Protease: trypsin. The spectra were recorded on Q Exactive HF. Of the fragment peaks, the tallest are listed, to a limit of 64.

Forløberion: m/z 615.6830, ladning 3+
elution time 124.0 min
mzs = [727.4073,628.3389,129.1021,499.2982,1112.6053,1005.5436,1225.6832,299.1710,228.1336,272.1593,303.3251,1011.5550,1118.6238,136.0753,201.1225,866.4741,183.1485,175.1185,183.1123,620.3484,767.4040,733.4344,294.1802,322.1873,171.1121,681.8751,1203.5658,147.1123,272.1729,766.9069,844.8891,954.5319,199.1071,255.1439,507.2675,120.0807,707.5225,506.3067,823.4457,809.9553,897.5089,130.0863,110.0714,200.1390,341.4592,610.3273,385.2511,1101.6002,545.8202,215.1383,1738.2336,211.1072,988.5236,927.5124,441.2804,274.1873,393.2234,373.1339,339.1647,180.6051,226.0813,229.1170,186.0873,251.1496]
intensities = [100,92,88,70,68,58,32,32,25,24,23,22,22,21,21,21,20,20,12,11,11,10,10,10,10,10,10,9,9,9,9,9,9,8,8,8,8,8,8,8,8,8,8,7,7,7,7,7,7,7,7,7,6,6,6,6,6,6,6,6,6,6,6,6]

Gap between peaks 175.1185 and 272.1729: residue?
Difference 97.0544, in line with proline (P) (residue mass 97.0528).

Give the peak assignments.
175.1185,y1 +R
272.1729,y2 +P
385.2511,y3 +L
499.2982,y4 +N
628.3389,y5 +E
727.4073,y6 +V
897.5089,y8 +GI
954.5319,y9 +G
1011.5550,y10 +G
1112.6053,y11 +T
1225.6832,y12 +I
681.8751,y13^2 +H
866.4741,y17^2
228.1336,b2 +IN
299.1710,b3 +A
620.3484,b6 +LAH
733.4344,b7 +I
1005.5436,b11
1118.6238,b12 +I
255.1439,y2-17
610.3273,y5-18
211.1072,b2-17
988.5236,b11-17
1101.6002,b12-17
200.1390,a2
171.1121,internal GI
186.0873,internal NA
201.1225,internal VE-28
215.1383,internal IT
229.1170,internal VE
251.1496,internal HI
272.1593,internal ITG
322.1873,internal LAH
393.2234,internal ALAH
110.0714,imm(H)

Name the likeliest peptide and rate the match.
* INALAHITGGGIVENLPR - 99%

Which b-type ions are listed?
b2, b3, b6, b7, b11 and b12.

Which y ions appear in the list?
y1, y2, y3, y4, y5, y6, y8, y9, y10, y11, y12, y13 and y17.